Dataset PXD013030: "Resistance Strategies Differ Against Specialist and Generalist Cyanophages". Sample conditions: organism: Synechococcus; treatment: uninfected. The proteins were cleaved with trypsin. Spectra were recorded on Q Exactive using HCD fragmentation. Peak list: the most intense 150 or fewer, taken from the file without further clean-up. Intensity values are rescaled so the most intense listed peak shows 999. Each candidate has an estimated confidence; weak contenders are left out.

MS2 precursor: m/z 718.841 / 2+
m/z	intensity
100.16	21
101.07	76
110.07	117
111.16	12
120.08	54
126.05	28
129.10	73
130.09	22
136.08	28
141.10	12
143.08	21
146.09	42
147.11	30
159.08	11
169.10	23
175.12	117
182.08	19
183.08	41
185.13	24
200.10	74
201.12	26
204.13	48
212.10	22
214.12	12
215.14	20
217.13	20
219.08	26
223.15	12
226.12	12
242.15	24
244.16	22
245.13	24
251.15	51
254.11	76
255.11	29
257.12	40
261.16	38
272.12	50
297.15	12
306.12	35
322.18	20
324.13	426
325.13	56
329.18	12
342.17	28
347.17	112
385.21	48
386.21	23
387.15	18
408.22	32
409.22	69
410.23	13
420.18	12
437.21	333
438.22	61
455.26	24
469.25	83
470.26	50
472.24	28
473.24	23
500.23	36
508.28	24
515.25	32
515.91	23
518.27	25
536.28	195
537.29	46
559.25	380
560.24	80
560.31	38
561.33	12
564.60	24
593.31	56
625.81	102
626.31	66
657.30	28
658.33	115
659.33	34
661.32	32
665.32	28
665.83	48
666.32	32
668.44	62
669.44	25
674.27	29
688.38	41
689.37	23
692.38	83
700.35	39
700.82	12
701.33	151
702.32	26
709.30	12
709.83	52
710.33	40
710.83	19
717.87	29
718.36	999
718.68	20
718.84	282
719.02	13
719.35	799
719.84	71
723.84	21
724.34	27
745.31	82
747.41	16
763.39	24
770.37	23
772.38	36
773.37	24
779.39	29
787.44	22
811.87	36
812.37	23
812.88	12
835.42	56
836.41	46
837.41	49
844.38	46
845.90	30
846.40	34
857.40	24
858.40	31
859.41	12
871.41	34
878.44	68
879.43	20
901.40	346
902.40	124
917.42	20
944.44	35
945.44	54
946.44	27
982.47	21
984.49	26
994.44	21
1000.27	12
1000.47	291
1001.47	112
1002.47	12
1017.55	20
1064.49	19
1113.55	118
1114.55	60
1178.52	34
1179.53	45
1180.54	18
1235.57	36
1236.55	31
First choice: DAHLVGVADPDGDR, near certain
Formula: C59H93N19O23
Calculated monoisotopic mass: 1435.6692 Da
Backbone bonds with an ion: 11 of 13
Precursor neutral mass: 1435.667 Da
Residues the ladder does not order: P10-D11, G12-D13
Explained peaks:
175.12 → y1
347.17 → y3
559.25 → y5
674.27 → y6
745.31 → y7
844.38 → y8
901.40 → y9
1000.47 → y10
1113.55 → y11
625.81 → y12++
661.32 → y13++
324.13 → b3
437.21 → b4
536.28 → b5
593.31 → b6
692.38 → b7
878.44 → b9
306.12 → b3-H2O
518.27 → b5-H2O
159.08 → a2
409.22 → a4
718.84 → parent++
223.15 → int. HL-CO
251.15 → int. HL
110.07 → Imm-H
325.13 → b3 iso1
438.22 → b4 iso1
537.29 → b5 iso1
626.31 → y12++ iso1
902.40 → y9 iso1
1001.47 → y10 iso1
1002.47 → y10 iso2
1114.55 → y11 iso1